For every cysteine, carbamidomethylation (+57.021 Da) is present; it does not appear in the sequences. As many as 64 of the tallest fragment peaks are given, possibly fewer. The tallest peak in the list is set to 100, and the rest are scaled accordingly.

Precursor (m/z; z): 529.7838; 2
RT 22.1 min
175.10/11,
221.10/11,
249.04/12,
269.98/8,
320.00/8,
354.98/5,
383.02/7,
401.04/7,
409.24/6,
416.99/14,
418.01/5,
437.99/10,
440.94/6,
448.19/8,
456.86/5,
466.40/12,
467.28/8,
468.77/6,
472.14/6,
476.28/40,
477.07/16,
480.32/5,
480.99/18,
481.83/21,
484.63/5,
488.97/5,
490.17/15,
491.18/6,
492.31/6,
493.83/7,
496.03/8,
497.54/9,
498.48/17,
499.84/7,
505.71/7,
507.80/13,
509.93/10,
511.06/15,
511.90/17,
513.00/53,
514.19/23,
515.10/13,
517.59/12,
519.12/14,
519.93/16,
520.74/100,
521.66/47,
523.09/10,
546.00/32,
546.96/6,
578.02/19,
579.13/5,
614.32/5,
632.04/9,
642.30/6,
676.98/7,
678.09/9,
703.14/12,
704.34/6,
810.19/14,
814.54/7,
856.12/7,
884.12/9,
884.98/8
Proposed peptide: RQIDELER
Confidence: 0.60
Not ruled out: anything else (confidence 0.40)
Neutral mass: 1057.553 Da
Explained peaks:
175.10  y1
416.99  y3
546.00  y4
513.00  b4
642.30  b5
884.12  b7
496.03  b4-NH3
520.74  prec-H2O++
418.01  y3 isotope
514.19  b4 isotope
546.96  y4 isotope

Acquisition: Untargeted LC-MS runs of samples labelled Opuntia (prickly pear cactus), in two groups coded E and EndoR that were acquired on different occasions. Proteins were cut into peptides with trypsin. MS/MS fragmentation: CID. The fragment scans are low resolution (about ±0.5 m/z).